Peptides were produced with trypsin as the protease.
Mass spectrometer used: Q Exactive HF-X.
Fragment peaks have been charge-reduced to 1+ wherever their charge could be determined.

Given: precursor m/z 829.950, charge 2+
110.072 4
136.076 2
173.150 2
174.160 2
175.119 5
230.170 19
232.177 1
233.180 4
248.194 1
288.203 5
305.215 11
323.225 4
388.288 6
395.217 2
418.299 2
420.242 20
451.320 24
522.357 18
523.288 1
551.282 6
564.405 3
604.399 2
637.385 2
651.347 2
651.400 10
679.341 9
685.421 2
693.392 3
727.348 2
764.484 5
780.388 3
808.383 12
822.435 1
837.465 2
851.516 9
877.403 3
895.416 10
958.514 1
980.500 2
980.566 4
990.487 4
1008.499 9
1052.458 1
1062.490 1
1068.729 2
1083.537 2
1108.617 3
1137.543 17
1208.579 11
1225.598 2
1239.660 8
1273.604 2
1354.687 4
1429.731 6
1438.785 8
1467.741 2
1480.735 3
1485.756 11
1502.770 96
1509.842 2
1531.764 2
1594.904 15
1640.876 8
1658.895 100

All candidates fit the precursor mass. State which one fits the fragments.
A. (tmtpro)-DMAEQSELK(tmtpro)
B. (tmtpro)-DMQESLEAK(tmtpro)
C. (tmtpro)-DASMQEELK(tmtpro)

The answer is B. How many b and y ions match? 7 for A, 16 for B and 5 for C.

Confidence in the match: 99%
Matched peaks:
1658.895: prec
451.320: y1
420.242: b1
522.357: y2
1137.543: b7
808.383: b4
1208.579: b8
305.215: cleaved tag
895.416: b5
651.400: y3
1008.499: b6
851.516: y5
679.341: b3
1239.660: y8
551.282: b2
764.484: y4
980.566: y6
990.487: b6-H2O
877.403: b5-H2O
1108.617: y7
780.388: a4
651.347: a3
980.500: a6
523.288: a2